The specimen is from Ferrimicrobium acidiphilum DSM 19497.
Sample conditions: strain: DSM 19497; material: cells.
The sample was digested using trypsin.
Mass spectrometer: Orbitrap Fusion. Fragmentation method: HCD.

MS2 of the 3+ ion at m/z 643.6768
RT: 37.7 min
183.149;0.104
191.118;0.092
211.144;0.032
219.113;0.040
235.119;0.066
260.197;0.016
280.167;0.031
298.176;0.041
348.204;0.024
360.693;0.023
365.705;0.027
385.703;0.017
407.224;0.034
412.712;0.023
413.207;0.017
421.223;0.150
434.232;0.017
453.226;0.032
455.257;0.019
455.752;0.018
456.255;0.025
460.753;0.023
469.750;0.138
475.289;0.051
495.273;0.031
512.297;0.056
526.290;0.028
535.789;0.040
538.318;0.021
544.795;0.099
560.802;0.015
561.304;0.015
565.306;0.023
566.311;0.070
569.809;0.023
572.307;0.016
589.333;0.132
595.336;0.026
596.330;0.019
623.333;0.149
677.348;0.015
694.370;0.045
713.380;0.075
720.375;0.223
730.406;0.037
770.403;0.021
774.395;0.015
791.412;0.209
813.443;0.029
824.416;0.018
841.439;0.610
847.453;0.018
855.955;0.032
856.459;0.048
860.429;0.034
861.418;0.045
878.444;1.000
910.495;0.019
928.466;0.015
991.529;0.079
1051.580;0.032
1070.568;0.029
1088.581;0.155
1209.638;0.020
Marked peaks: 183.149 = int(PL-CO), 191.118 = a2, 211.144 = int(PL), 219.113 = b2, 235.119 = int(PH), 260.197 = y2, 280.167 = int(PLS-H2O), 298.176 = int(PLS), 348.204 = int(PHI), 360.693 = y6++, 412.712 = b7-NH3++, 421.223 = b7++, 453.226 = b4, 469.750 = b8++, 475.289 = y4, 495.273 = int(FPHI), 526.290 = b9++, 535.789 = y10-H2O++, 538.318 = a5, 544.795 = y10++, 560.802 = b10-H2O++, 561.304 = b10-H2O++ 13C, 566.311 = b5, 569.809 = b10++, 572.307 = y5-NH3, 589.333 = y5, 623.333 = int(PHIFQ), 713.380 = b6, 720.375 = y6, 791.412 = y7, 813.443 = a7, 824.416 = b7-NH3, 841.439 = b7, 855.955 = y15++, 856.459 = y15++ 13C, 860.429 = y8-H2O, 861.418 = y8-NH3, 878.444 = y8, 991.529 = y9, 1051.580 = b9, 1070.568 = y10-H2O, 1088.581 = y10, 1209.638 = b11
Interpretation: AFPHIFQPLSAMNSQIK (fairly high)
Modified residues: none
Monoisotopic mass: 1927.9978 Da
Cleavages seen: 12 of 16
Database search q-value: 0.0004
Source protein: Uncharacterized protein (FEAC_18960, A0A0D8FVY4)
Residues: 647-663
Organism: Ferrimicrobium acidiphilum
Observed mass: 1928.009 Da
Residues whose order the peaks leave open: A1-F2, P3-H4, S14-Q15, I16-K17